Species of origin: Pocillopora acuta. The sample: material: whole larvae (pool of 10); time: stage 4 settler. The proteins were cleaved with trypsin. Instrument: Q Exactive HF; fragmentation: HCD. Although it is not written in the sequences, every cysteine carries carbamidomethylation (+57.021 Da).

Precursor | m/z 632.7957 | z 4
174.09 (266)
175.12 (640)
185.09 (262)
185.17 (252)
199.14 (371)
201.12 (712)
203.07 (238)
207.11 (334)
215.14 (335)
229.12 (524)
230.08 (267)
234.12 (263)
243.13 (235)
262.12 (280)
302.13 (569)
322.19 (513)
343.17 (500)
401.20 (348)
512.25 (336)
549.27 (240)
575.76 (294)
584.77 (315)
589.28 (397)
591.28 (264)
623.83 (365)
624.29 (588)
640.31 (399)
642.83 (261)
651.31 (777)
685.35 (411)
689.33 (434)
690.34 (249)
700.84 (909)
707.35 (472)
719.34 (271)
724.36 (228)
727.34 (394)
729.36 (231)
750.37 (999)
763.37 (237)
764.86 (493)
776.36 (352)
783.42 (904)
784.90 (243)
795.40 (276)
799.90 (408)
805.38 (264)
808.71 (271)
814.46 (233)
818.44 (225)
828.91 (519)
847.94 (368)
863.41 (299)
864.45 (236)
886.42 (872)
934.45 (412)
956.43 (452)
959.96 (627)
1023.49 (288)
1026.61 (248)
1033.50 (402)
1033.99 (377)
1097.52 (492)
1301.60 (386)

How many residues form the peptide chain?
Length: 20 residues.

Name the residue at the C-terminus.
Arginine [R].

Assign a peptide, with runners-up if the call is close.
- NSFNFFDKDENSRLEPHEFR: very strong, 99%

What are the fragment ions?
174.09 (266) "a2"
175.12 (640) "y1"
185.09 (262) "n/a"
185.17 (252) "n/a"
199.14 (371) "n/a"
201.12 (712) "n/a"
203.07 (238) "n/a"
207.11 (334) "n/a"
215.14 (335) "n/a"
229.12 (524) "y5+++"
230.08 (267) "n/a"
234.12 (263) "n/a"
243.13 (235) "n/a"
262.12 (280) "n/a"
302.13 (569) "n/a"
322.19 (513) "y2"
343.17 (500) "y5++"
401.20 (348) "n/a"
512.25 (336) "n/a"
549.27 (240) "n/a"
575.76 (294) "n/a"
584.77 (315) "n/a"
589.28 (397) "n/a"
591.28 (264) "y14+++"
623.83 (365) "n/a"
624.29 (588) "n/a"
640.31 (399) "y15+++"
642.83 (261) "y10++"
651.31 (777) "n/a"
685.35 (411) "y5"
689.33 (434) "y16+++"
690.34 (249) "n/a"
700.84 (909) "n/a"
707.35 (472) "y11++"
719.34 (271) "n/a"
724.36 (228) "n/a"
727.34 (394) "y17+++"
729.36 (231) "n/a"
750.37 (999) "n/a"
763.37 (237) "n/a"
764.86 (493) "y12++"
776.36 (352) "y18+++"
783.42 (904) "n/a"
784.90 (243) "n/a"
795.40 (276) "n/a"
799.90 (408) "n/a"
805.38 (264) "y19+++"
808.71 (271) "n/a"
814.46 (233) "n/a"
818.44 (225) "n/a"
828.91 (519) "y13++"
847.94 (368) "n/a"
863.41 (299) "n/a"
864.45 (236) "n/a"
886.42 (872) "y14++"
934.45 (412) "n/a"
956.43 (452) "n/a"
959.96 (627) "y15++"
1023.49 (288) "n/a"
1026.61 (248) "n/a"
1033.50 (402) "y16++"
1033.99 (377) "n/a"
1097.52 (492) "n/a"
1301.60 (386) "n/a"

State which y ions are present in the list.
y1, y2, y5, y10, y11, y12, y13, y14, y15, y16, y17, y18 and y19.

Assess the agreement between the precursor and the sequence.
Computed m/z 632.7952, giving +0.8 ppm error.

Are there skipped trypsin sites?
Yes; the enzyme missed 2, after K8 and R13.